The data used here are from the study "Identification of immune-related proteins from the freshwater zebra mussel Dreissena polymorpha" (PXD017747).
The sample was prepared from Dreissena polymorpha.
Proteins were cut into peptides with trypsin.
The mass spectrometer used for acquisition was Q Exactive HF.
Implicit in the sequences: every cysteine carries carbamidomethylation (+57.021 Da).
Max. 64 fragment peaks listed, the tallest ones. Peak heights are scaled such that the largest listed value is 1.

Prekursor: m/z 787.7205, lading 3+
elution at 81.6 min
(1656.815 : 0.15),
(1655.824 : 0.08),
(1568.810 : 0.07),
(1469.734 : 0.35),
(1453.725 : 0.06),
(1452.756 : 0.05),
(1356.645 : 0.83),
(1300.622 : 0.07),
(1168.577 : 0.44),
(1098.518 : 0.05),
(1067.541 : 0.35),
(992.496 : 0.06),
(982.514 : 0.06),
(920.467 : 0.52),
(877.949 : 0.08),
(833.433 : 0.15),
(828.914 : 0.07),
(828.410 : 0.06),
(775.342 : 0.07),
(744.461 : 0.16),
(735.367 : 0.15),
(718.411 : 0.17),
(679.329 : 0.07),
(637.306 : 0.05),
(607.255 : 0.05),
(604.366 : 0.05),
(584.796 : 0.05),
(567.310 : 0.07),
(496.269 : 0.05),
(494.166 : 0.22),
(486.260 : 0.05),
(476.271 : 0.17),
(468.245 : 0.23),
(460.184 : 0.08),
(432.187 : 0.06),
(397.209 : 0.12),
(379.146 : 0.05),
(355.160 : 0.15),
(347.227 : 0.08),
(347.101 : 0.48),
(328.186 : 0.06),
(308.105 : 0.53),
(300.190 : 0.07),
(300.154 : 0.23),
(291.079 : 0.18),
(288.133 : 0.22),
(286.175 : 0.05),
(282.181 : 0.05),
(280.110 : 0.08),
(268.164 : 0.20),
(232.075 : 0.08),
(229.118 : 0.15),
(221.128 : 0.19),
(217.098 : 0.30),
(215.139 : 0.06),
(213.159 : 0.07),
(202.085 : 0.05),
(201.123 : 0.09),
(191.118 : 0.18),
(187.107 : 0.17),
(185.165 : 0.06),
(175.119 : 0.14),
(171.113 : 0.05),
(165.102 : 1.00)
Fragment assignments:
347.23,y3+ +SLK
476.27,y4+ +E
604.37,y5+ +K
718.41,y6+ +N
833.43,y7+ +D
920.47,y8+ +S
1067.54,y9+ +F
1168.58,y10+ +T
584.80,y10++
1356.65,y12+ +GM
1469.73,y13+ +L
735.37,y13++
1568.81,y14+ +V
1655.82,y15+ +S
828.41,y15++
877.95,y16++ +V
308.11,b2+ +FC
379.15,b3+ +A
494.17,b4+ +D
607.26,b5+ +I
1098.52,y20-H2O++
775.34,b7-H2O+
280.11,a2+
171.11,LG internal
185.17,IV-CO internal
187.11,VS internal
201.12,SL internal
213.16,IV internal
229.12,DI internal
232.08,CA internal
268.16,VSV-H2O internal
282.18,IVS-H2O internal
286.18,VSV internal
300.15,ADI internal
300.19,IVS internal
328.19,DIV internal
347.10,CAD internal
460.18,CADI internal
828.91,y15++ isotope
1656.82,y15+ isotope
Suggested sequence: FCADIVSVLGMTFSDNKESLK
Certainty: 0.99
Alternative assignments: n/a
Mods: only the fixed ones; Formula: C103H165N25O34S2; Theoretical neutral mass: 2360.1392 Da; Precursor error: +0.2 ppm; Cleavages seen: 16 of 20; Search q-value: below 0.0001; Organism: Dreissena polymorpha; Precursor neutral mass: 2360.140 Da; Order not shown by the fragments: F1-C2, G10-M11, S19-K21